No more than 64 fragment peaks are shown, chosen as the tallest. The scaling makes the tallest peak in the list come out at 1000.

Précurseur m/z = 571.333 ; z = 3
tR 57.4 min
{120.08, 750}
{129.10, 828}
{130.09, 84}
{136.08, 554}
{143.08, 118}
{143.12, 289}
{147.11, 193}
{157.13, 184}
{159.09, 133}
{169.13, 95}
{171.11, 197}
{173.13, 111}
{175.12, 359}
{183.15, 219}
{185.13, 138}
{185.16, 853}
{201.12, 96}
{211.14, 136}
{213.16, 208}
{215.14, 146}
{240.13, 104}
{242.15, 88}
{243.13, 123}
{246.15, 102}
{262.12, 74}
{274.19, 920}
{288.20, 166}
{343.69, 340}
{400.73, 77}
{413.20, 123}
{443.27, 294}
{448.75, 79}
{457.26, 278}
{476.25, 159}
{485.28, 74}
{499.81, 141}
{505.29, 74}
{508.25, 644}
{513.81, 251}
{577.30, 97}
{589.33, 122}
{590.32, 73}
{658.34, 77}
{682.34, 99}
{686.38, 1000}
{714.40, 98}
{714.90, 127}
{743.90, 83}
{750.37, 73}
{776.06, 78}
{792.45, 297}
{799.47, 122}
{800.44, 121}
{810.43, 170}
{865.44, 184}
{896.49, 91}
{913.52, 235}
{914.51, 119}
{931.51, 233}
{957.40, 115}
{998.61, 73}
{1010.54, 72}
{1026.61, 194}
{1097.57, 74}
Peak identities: 175.12 [y1 +R], 274.19 [y2 +V], 476.25 [y4 +SD], 589.33 [y5 +I], 686.38 [y6 +P], 343.69 [y6²⁺], 799.47 [y7 +L], 714.40 [y12²⁺], 792.45 [y14²⁺ +GV], 800.44 [b7], 400.73 [b7²⁺], 913.52 [b8 +I], 457.26 [b8²⁺], 1026.61 [b9 +L], 513.81 [b9²⁺], 896.49 [b8-NH3], 448.75 [b8-NH3²⁺], 505.29 [b9-NH3²⁺], 998.61 [a9], 173.13 [int. IS-CO], 183.15 [int. LP-CO], 201.12 [int. IS], 211.14 [int. LP], 413.20 [int. PISD], 120.08 [imm(F)], 714.90 [y12²⁺ 13C]
Sequence: KGVPRDFILPISDVR
Confidence: very strong
PTMs: none; Chemical formula: C78H130N22O21; Theoretical neutral mass: 1710.9781 Da; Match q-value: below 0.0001; Protein match: Monofunctional C1-tetrahydrofolate synthase, mitochondrial (MTHFD1L, Q6UB35); Protein's organism: Homo sapiens; Observed mass: 1710.977 Da; Residues the ladder does not order: G2-V3, P4-F7, S12-D13

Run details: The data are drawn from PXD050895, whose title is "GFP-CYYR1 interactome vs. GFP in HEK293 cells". Sample: Homo sapiens. Sample conditions: strain: HEK293; material: cell lysate; extract: GFP-Trap affinity pull-down. Enzyme: trypsin. The mass spectrometer used was Q Exactive HF-X, with HCD as the fragmentation method.